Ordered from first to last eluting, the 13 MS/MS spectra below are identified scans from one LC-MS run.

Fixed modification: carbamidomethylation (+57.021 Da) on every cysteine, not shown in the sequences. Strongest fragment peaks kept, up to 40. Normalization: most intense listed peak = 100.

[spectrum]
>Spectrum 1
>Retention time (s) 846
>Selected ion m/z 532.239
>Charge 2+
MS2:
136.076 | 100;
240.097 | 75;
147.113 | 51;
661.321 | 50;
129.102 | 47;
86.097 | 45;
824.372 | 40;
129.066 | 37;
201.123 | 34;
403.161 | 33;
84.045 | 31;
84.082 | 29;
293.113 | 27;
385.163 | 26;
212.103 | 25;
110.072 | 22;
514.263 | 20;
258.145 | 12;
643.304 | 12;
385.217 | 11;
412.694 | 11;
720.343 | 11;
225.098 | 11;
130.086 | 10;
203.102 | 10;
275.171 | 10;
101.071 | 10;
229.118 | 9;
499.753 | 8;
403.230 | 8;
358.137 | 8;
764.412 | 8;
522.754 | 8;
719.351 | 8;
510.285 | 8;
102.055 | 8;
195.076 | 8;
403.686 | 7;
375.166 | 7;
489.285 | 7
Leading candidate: [-17.0265]-QQYEEQQK
Reliability: 0.99
Modifications: cyclisation to pyroglutamate on the N-terminus
Source protein: Zinc finger protein 609 (ZNF609, O15014)
Peaks accounted for: 84.045 = a1; 84.082 = immonium K-NH3; 101.071 = immonium Q; 102.055 = immonium E; 129.102 = y1-H2O; 130.086 = y1-NH3; 136.076 = immonium Y; 147.113 = y1; 212.103 = a2; 240.097 = b2; 258.145 = y2-NH3; 275.171 = y2; 293.113 = int YE; 375.166 = a3; 385.217 = y3-H2O; 403.161 = b3; 403.230 = y3; 403.686 = y6-H2O 2+; 412.694 = y6 2+; 514.263 = y4-H2O; 643.304 = y5-H2O; 661.321 = y5; 824.372 = y6

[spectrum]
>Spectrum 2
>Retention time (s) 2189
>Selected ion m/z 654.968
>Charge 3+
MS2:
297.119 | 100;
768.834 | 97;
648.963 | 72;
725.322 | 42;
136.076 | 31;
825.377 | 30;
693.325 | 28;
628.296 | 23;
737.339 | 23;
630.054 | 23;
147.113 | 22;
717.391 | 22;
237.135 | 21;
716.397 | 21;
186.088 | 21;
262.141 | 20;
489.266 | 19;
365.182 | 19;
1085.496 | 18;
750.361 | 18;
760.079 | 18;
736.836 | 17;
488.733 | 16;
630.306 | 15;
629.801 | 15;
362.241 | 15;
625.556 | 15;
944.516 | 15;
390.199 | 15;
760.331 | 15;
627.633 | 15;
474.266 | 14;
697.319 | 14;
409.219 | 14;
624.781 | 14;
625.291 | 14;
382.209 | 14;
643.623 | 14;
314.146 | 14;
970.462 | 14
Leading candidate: QGQISSNYDDAM[+15.9949]QFSKK
Reliability: 0.99
Modifications: oxidation on M12
Source protein: Zinc finger protein 281 (ZNF281, Q9Y2X9)
Peaks accounted for: 136.076 = immonium Y; 147.113 = y1; 186.088 = b2; 297.119 = b3-NH3; 314.146 = b3; 362.241 = y3; 409.219 = b4-H2O; 624.781 = y10 2+; 648.963 = prec-H2O 3+; 693.325 = y12-CH4SO 2+; 697.319 = b7-H2O; 725.322 = y12 2+; 736.836 = y13-CH4SO 2+; 737.339 = y13-CH4SO 2+ 13C; 760.331 = y13-NH3 2+; 768.834 = y13 2+; 825.377 = y14 2+; 970.462 = y8; 1085.496 = y9

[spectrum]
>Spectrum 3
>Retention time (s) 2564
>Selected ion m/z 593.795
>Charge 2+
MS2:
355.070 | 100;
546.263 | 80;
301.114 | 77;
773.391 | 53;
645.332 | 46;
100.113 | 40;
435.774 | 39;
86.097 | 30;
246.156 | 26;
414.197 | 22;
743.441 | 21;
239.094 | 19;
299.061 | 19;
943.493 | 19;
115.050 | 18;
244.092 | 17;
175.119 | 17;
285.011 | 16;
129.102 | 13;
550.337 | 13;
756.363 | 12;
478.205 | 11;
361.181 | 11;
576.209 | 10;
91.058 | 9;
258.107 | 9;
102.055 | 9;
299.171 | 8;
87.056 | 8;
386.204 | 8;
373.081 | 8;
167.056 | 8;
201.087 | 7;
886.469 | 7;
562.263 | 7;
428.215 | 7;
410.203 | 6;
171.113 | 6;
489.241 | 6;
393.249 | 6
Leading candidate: [+43.0058]-AEGLQVGQDAR
Reliability: 0.99
Modifications: carbamylation on the N-terminus
Source protein: Ataxin-2-like protein (ATXN2L, Q8WWM7)
Peaks accounted for: 86.097 = immonium L/I; 87.056 = a1; 102.055 = immonium E; 115.050 = b1; 171.113 = int GL; 175.119 = y1; 244.092 = b2; 246.156 = y2; 299.171 = int GLQ; 301.114 = b3; 361.181 = y3; 386.204 = a4; 414.197 = b4; 428.215 = int EGLQ; 489.241 = y4; 546.263 = y5; 645.332 = y6; 756.363 = y7-NH3; 773.391 = y7; 886.469 = y8; 943.493 = y9

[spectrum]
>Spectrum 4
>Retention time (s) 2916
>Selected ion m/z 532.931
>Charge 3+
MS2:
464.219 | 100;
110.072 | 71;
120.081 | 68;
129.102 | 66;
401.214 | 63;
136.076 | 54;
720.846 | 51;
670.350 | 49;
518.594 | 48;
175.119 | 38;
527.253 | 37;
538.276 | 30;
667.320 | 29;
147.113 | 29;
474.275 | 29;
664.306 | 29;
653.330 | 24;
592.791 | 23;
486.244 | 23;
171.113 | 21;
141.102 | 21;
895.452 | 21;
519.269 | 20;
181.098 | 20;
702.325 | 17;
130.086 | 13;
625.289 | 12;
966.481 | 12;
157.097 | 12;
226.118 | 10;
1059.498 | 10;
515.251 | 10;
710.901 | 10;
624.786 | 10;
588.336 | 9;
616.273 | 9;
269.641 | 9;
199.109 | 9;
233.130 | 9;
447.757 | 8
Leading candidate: [+43.0058]-LIERDPYEHPER
Reliability: 0.99
Modifications: carbamylation on the N-terminus
Source protein: Tyrosine-protein phosphatase non-receptor type 23 (PTPN23, Q9H3S7)
Peaks accounted for: 110.072 = immonium H; 129.102 = a1; 136.076 = immonium Y; 157.097 = b1; 175.119 = y1; 269.641 = y4 2+; 401.214 = y3; 464.219 = y7 2+; 527.253 = prec-NH3 3+; 538.276 = y4; 653.330 = b5-NH3; 664.306 = y10 2+; 667.320 = y5; 670.350 = b5; 720.846 = y11 2+; 1059.498 = b8

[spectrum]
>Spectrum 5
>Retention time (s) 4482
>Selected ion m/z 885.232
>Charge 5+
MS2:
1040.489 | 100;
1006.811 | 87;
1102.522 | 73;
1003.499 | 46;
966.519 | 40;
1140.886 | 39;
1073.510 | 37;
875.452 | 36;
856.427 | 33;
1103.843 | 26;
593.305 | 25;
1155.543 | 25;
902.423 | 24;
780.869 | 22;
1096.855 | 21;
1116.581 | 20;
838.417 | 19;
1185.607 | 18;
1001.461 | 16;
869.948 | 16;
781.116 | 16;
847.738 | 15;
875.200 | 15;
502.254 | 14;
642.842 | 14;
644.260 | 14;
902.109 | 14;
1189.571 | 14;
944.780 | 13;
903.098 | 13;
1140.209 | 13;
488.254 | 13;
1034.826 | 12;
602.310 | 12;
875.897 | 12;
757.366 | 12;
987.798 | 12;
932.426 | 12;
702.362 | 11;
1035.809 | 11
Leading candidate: FQHVGTSVFLSVTGEQYGSPIRGQHEVHGMPSANTHNTWK as its M+1 isotope
Reliability: 0.90
Modifications: none
Source protein: Stromal cell-derived factor 2-like protein 1 (SDF2L1, Q9HCN8)
Peaks accounted for: 502.254 = b9 2+; 593.305 = b11-H2O 2+; 602.310 = b11 2+; 642.842 = b12-H2O 2+; 702.362 = b13 2+; 757.366 = b7; 838.417 = b8-H2O; 847.738 = y23 3+; 856.427 = b8; 902.109 = y24 3+; 944.780 = y25 3+; 987.798 = y26 3+; 1003.499 = b9; 1006.811 = y27 3+; 1040.489 = y28 3+; 1073.510 = y29 3+; 1102.522 = y30 3+; 1116.581 = b10; 1140.209 = y31 3+; 1155.543 = y10; 1185.607 = b11-H2O

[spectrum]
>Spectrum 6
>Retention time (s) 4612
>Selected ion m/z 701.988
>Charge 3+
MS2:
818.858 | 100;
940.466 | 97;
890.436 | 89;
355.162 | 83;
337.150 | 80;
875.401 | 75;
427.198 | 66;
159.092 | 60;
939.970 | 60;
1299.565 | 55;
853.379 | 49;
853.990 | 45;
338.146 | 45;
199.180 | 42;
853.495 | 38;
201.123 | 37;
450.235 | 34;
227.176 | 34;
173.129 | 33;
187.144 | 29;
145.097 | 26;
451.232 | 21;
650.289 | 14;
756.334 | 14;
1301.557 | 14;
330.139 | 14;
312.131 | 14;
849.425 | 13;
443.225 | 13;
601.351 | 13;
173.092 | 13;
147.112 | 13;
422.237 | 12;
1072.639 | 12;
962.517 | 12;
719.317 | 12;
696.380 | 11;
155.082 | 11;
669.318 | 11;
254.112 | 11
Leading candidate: [-17.0265]-QAATLAEHPDFSPCSFQSK
Reliability: 0.90
Modifications: cyclisation to pyroglutamate on the N-terminus
Source protein: Homeobox protein Hox-A9 (HOXA9, P31269)
Peaks accounted for: 147.112 = y1; 155.082 = a2; 173.092 = y3-NH3 2+; 254.112 = b3; 337.150 = b4-H2O; 338.146 = int AEH; 355.162 = b4; 427.198 = y7 2+; 450.235 = b5-H2O; 451.232 = int LAEH; 650.289 = y11 2+; 756.334 = y6; 818.858 = y14 2+; 853.379 = y7; 875.401 = y15 2+; 1299.565 = y11

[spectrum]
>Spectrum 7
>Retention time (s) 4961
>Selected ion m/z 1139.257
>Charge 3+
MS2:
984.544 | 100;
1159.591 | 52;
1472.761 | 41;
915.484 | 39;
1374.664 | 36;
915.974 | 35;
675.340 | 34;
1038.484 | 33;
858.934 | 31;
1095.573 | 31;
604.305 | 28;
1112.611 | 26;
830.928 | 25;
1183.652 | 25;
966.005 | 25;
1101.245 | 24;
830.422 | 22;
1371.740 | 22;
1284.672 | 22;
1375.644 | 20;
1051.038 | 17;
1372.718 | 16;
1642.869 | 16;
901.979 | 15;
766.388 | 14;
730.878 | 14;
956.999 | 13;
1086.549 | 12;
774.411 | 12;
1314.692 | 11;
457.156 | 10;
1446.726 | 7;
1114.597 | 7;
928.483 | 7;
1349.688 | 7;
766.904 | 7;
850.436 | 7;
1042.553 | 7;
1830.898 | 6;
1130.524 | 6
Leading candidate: [+43.0058]-APPSSSVTGAHVAQIQAQGITSTAQPLVAGTANGGK
Reliability: 0.90
Modifications: carbamylation on the N-terminus
Source protein: Chromodomain-helicase-DNA-binding protein 8 (CHD8, Q9HCK8)
Peaks accounted for: 604.305 = y7; 675.340 = y8; 774.411 = y9; 915.974 = b19 2+; 984.544 = y11; 1095.573 = y12-NH3; 1101.245 = y35 3+; 1112.611 = y12; 1183.652 = y13; 1284.672 = y14; 1314.692 = y28-H2O 2+; 1371.740 = y15; 1446.726 = b15; 1472.761 = y16; 1642.869 = y18; 1830.898 = b19

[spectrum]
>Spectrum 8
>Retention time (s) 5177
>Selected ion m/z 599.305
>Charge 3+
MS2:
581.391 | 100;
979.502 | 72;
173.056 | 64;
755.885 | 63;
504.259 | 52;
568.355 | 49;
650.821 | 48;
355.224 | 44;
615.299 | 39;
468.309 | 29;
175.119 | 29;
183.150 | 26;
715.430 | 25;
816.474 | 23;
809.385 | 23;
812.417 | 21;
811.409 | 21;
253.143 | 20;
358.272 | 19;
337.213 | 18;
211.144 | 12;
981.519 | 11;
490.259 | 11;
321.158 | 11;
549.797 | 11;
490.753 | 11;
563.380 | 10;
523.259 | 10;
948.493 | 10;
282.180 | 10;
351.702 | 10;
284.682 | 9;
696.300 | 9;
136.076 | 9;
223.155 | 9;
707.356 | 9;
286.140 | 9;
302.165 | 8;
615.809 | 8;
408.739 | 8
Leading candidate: [+43.0058]-ELPIAPSHVIEMSSSR
Reliability: 0.99
Modifications: carbamylation on the N-terminus
Source protein: RNA-binding protein 33 (RBM33, Q96EV2)
Peaks accounted for: 173.056 = b1; 175.119 = y1; 282.180 = int PIA; 286.140 = b2; 504.259 = y14 3+; 523.259 = y9 2+; 615.299 = y11 2+; 650.821 = y12 2+; 696.300 = y6; 707.356 = y13 2+; 755.885 = y14 2+; 809.385 = y7

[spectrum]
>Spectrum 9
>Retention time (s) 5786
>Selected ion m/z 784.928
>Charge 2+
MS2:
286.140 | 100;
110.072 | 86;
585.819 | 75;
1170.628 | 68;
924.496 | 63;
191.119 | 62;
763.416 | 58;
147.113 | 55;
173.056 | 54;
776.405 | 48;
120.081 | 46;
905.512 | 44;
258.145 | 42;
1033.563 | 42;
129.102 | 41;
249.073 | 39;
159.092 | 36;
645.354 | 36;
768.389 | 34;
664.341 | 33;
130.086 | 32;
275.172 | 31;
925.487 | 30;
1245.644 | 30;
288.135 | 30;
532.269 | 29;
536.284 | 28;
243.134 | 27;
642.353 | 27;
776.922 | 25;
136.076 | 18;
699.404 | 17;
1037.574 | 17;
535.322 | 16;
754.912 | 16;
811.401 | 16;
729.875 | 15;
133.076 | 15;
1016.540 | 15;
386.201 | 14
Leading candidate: [+43.0058]-EIIHQFILEQQK
Reliability: 0.99
Modifications: carbamylation on the N-terminus
Source protein: Serine/threonine-protein kinase NLK (NLK, Q9UBE8)
Peaks accounted for: 110.072 = immonium H; 120.081 = immonium F; 129.102 = y1-H2O; 130.086 = y1-NH3; 147.113 = y1; 173.056 = b1; 243.134 = int LE; 258.145 = a2; 275.172 = y2; 286.140 = b2; 386.201 = y3-NH3; 532.269 = y4; 536.284 = b4; 585.819 = y9 2+; 642.353 = y10 2+; 645.354 = y5; 664.341 = b5; 776.405 = prec-NH3 2+; 811.401 = b6; 905.512 = y7; 924.496 = b7; 1016.540 = y8-NH3; 1033.563 = y8; 1037.574 = b8; 1170.628 = y9

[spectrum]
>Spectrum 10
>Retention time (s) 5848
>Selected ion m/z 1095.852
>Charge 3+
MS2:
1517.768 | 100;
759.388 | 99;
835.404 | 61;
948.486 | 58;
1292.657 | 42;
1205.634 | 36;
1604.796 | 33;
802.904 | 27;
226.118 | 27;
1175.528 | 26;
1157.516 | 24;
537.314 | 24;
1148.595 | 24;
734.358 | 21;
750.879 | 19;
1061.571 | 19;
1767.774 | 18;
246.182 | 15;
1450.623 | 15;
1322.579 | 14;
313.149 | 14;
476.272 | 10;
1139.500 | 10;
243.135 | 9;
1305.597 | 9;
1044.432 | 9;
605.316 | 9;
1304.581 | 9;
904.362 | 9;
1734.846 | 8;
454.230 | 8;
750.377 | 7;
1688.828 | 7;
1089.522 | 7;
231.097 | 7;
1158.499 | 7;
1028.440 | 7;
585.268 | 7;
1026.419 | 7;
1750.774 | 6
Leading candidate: ELAGTMDGEGTLFQTESPQSGSILTEETEVK as its M+1 isotope
Reliability: 0.90
Modifications: none
Source protein: Pre-B-cell leukemia transcription factor-interacting protein 1 (PBXIP1, Q96AQ6)
Peaks accounted for: 226.118 = int PQ; 231.097 = int TE; 243.135 = b2; 246.182 = y2; 313.149 = int SPQ; 454.230 = b5-H2O; 476.272 = y4; 585.268 = b6-H2O; 605.316 = y5; 734.358 = y6; 750.377 = y14-H2O 2+; 750.879 = y14-NH3 2+; 759.388 = y14 2+; 802.904 = y15 2+; 835.404 = y7; 904.362 = b9; 948.486 = y8; 1044.432 = b11-H2O; 1061.571 = y9; 1089.522 = prec-H2O 3+; 1148.595 = y10; 1157.516 = b12-H2O; 1175.528 = b12; 1205.634 = y11; 1292.657 = y12; 1304.581 = b13-H2O; 1322.579 = b13; 1517.768 = y14; 1604.796 = y15; 1750.774 = b17-NH3; 1767.774 = b17

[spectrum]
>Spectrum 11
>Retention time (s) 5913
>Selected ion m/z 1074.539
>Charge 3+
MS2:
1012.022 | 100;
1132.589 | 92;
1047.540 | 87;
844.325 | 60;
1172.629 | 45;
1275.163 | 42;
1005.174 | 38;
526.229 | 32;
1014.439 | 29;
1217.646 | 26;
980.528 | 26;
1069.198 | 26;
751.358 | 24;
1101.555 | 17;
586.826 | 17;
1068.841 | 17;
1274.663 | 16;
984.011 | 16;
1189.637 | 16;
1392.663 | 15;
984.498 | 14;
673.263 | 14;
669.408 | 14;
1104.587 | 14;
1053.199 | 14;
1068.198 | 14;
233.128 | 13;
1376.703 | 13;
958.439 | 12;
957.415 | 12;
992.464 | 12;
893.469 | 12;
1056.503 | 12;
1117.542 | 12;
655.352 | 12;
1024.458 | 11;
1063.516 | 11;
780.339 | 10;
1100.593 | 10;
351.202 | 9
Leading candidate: QPPYGMNGLGLAGPAM[+15.9949]DLLHPSVGYPATPRK
Reliability: 0.90
Modifications: oxidation on M16
Source protein: Homeobox protein OTX1 (OTX1, P32242)
Peaks accounted for: 526.229 = b5-NH3; 586.826 = y11 2+; 655.352 = y12 2+; 669.408 = y6; 958.439 = b9; 1012.022 = y19 2+; 1047.540 = y20 2+; 1100.593 = y22-CH4SO 2+; 1117.542 = b22 2+; 1132.589 = y22 2+; 1172.629 = y11; 1217.646 = y24 2+; 1274.663 = y25 2+; 1275.163 = y25 2+ 13C

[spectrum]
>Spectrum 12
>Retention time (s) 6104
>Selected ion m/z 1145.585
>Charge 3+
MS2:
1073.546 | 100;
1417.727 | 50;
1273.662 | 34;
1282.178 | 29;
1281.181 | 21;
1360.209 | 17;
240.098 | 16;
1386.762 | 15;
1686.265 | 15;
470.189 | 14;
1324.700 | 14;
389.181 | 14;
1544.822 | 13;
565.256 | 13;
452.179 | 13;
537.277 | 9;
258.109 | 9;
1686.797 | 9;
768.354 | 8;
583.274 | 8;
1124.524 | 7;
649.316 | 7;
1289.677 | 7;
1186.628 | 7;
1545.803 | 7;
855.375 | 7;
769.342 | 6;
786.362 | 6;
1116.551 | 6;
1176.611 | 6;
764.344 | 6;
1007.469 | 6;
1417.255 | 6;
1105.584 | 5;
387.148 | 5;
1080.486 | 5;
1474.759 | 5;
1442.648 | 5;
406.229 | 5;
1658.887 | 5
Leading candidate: EQETINASPIQQGGHSVISAISLPLVDQDGTTK as its M+1 isotope
Reliability: 0.90
Modifications: none
Source protein: Zinc finger E-box-binding homeobox 1 (ZEB1, P37275)
Peaks accounted for: 240.098 = b2-H2O; 258.109 = b2; 387.148 = b3; 406.229 = y4; 470.189 = b4-H2O; 537.277 = y10 2+; 583.274 = b5-H2O; 649.316 = y6; 764.344 = y7; 768.354 = b7-H2O; 769.342 = b7-NH3; 786.362 = b7; 855.375 = b8-H2O; 1073.546 = y10; 1186.628 = y11; 1273.662 = y12; 1281.181 = y25 2+; 1324.700 = y26 2+; 1360.209 = y27 2+; 1386.762 = y13; 1417.255 = y28 2+; 1544.822 = y15

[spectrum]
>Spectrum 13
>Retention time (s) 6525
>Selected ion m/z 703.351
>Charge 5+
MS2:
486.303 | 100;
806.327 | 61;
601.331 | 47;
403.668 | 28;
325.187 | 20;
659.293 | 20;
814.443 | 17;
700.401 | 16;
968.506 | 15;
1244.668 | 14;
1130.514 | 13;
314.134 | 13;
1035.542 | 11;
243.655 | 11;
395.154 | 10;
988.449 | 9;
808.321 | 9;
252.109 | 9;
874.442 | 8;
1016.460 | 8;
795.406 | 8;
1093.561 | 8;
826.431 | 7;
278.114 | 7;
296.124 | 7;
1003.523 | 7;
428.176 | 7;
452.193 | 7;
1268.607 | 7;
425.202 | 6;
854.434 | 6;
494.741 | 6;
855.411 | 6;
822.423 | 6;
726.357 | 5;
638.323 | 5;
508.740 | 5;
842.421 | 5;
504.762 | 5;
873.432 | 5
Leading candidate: NHPFYM[+15.9949]PLNPTDPLLAYHMPGLYNVDPTIR
Reliability: 0.90
Modifications: oxidation on M6
Source protein: Arginine-glutamic acid dipeptide repeats protein (RERE, Q9P2R6)
Peaks accounted for: 243.655 = y4 2+; 252.109 = b2; 278.114 = int YN; 296.124 = int PTD-H2O; 314.134 = int PTD; 325.187 = int PLN; 395.154 = b6-NH3 2+; 403.668 = b6 2+; 428.176 = int NPTD; 452.193 = b7 2+; 486.303 = y4; 508.740 = b8 2+; 601.331 = y5; 659.293 = b5; 700.401 = y6; 806.327 = b6; 814.443 = y7; 1016.460 = b8; 1035.542 = y18 2+; 1130.514 = b9; 1244.668 = y11; 1268.607 = b22 2+

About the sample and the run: Organism of origin: Homo sapiens. The sample: strain: U2OS; extract: His10-SUMO-2 conjugate purification (denaturing). Cleaved with trypsin. Ions fragmented via HCD.